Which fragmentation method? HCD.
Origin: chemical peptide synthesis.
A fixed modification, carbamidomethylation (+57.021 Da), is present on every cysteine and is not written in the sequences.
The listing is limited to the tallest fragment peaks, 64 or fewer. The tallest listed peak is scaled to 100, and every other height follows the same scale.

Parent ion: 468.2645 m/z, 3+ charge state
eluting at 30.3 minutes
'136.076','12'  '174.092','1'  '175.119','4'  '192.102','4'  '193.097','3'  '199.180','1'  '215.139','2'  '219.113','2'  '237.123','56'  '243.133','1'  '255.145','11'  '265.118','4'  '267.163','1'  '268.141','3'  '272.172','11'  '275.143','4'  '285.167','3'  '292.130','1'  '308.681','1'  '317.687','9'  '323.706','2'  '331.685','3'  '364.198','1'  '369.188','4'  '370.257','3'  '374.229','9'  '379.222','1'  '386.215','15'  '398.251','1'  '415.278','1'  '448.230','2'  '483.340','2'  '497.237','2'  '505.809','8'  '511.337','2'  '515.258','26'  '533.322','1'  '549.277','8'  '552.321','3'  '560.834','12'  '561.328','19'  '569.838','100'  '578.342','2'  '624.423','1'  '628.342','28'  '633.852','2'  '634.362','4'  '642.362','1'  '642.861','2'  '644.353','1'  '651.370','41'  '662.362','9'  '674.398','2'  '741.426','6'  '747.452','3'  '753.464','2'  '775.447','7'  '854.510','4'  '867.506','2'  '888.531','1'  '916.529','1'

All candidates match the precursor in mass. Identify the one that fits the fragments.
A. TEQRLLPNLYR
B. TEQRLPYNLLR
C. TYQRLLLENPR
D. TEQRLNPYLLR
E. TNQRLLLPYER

Candidate C.

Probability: 99%
Peak annotations: 136.076 is Y immonium | 175.119 is y(1) | 215.139 is int(LE-28) | 237.123 is a(2) | 243.133 is int(LE) | 255.145 is y(2)-17 | 265.118 is b(2) | 272.172 is y(2) | 275.143 is b(4)(2+) | 285.167 is int(QR) | 292.130 is int(YQ) | 331.685 is b(5)(2+) | 369.188 is y(3)-17 | 379.222 is b(6)-18(2+) | 386.215 is y(3) | 398.251 is int(QRL) | 448.230 is int(YQR) | 505.809 is y(8)(2+) | 511.337 is int(QRLL) | 515.258 is y(4) | 549.277 is b(4) | 560.834 is y(9)-18(2+) | 561.328 is y(9)-17(2+) | 569.838 is y(9)(2+) | 628.342 is y(5) | 642.362 is y(10)-18(2+) | 642.861 is y(10)-17(2+) | 644.353 is b(5)-18 | 651.370 is y(10)(2+) | 662.362 is b(5) | 741.426 is y(6) | 747.452 is a(6) | 775.447 is b(6) | 854.510 is y(7) | 888.531 is b(7)